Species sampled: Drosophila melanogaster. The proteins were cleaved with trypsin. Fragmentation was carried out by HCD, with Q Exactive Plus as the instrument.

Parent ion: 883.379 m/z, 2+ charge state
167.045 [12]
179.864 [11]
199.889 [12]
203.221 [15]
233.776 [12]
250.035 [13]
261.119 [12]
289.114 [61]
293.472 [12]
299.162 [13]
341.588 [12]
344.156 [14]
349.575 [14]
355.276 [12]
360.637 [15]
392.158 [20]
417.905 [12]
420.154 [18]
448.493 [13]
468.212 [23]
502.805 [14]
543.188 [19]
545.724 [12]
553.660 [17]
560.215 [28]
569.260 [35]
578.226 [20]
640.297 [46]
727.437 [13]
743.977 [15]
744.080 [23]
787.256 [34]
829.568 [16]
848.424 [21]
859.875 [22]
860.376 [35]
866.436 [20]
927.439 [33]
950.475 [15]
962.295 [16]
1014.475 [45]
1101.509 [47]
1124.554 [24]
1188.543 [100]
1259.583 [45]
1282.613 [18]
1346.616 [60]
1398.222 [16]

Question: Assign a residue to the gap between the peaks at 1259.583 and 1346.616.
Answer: The match is serine (S): gap 87.033, residue mass 87.032.

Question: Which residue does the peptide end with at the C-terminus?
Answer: Lysine (K)

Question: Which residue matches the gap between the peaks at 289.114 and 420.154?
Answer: Gap: 131.040 | Match: methionine (M) | Residue mass: 131.040

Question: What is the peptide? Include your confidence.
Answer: SSNMSASSSSSLATSM[+15.9949]SK
Certainty: 99%

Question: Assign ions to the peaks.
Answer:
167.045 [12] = n/a
179.864 [11] = n/a
199.889 [12] = n/a
203.221 [15] = n/a
233.776 [12] = n/a
250.035 [13] = n/a
261.119 [12] = a3+
289.114 [61] = b3+
293.472 [12] = n/a
299.162 [13] = n/a
341.588 [12] = n/a
344.156 [14] = n/a
349.575 [14] = n/a
355.276 [12] = n/a
360.637 [15] = n/a
392.158 [20] = a4+
417.905 [12] = n/a
420.154 [18] = b4+
448.493 [13] = n/a
468.212 [23] = y4+
502.805 [14] = n/a
543.188 [19] = n/a
545.724 [12] = n/a
553.660 [17] = n/a
560.215 [28] = b6-H2O+
569.260 [35] = y5+
578.226 [20] = b6+
640.297 [46] = y6+
727.437 [13] = n/a
743.977 [15] = n/a
744.080 [23] = n/a
787.256 [34] = n/a
829.568 [16] = n/a
848.424 [21] = n/a
859.875 [22] = n/a
860.376 [35] = n/a
866.436 [20] = n/a
927.439 [33] = y9+
950.475 [15] = y10-CH4SO+
962.295 [16] = n/a
1014.475 [45] = y10+
1101.509 [47] = y11+
1124.554 [24] = n/a
1188.543 [100] = y12+
1259.583 [45] = y13+
1282.613 [18] = y14-CH4SO+
1346.616 [60] = y14+
1398.222 [16] = n/a

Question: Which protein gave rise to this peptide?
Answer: La-related protein Larp4B (Larp4B, Q9I7T7), residues 810 to 827.

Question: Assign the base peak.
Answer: The ion at m/z 1188.543 is y12+, corresponding to the last 12 residues (SSSSSLATSMSK), charge 1+.

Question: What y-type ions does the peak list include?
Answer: y4, y5, y6, y9, y10, y11, y12, y13 and y14.